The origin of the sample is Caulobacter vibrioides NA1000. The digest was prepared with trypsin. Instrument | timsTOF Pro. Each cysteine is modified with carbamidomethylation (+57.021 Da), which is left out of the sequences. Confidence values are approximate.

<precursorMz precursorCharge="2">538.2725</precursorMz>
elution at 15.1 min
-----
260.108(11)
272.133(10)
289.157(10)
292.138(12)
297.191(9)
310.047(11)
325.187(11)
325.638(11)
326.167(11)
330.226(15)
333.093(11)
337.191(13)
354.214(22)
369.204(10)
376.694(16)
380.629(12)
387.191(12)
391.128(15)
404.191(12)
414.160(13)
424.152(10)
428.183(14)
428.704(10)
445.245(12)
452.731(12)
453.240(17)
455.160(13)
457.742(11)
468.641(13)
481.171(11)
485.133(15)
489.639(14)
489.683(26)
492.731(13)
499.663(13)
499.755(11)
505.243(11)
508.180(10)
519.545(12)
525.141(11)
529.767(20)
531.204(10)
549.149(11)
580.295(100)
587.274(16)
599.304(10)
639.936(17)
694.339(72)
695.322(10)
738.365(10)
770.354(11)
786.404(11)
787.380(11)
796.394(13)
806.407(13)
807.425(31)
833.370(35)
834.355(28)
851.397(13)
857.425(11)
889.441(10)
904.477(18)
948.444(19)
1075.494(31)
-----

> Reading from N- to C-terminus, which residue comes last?
It is arginine (R).

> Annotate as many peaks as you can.
- internal NPL, 325.19
- y3, 369.20
- p-NH3++, 529.77
- y5, 580.30
- y6, 694.34
- y7, 807.43
- y8, 904.48

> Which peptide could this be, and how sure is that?
GNPLNPNGHR - 99%